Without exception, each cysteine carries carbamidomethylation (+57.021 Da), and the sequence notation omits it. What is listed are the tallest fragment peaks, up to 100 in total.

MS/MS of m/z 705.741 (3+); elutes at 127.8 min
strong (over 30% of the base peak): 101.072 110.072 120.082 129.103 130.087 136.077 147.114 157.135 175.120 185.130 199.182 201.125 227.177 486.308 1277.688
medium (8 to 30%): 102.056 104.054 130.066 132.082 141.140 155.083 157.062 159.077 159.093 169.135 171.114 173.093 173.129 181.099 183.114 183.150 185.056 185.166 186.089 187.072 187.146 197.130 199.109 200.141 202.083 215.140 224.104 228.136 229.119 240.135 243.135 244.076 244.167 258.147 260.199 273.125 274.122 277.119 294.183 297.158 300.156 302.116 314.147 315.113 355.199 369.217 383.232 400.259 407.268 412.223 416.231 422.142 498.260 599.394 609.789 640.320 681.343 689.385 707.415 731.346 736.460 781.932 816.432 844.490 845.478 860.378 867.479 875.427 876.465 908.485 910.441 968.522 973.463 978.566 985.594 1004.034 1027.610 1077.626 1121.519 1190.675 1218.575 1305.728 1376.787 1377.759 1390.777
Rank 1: ILSNPTLADLVNQHIPTIR
Confidence in the match: 0.99
PTMs: none
Chemical formula: C94H159N27O28
Theoretical neutral mass: 2114.1848 Da
Explained intensity: 21%
Bonds covered: 10 of 18
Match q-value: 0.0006
Protein: PUM-HD domain-containing protein (CAALFM_C502500CA, A0A1D8PNF9)
Order taken from the database: S3-N4, P5-L7, D9-L10, N12-Q13, P16-I18
Annotated peaks: 199.182 a2 | 486.308 y4 | 227.177 b2 | 110.072 H immonium | 101.072 Q immonium | 175.120 y1 | 978.566 y8 | 844.490 y15 2+ | 599.394 y5 | 736.460 y6 | 1077.626 y9 | 1305.728 y11 | 1376.787 y12 | 908.485 b9-NH3

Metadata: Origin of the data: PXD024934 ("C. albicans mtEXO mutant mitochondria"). Organism: Candida albicans. Experimental condition: material: isolated mitochondria; extract: FASP trypsin digest. Enzymatic digestion was performed using trypsin. These are HCD spectra acquired on LTQ Orbitrap Elite.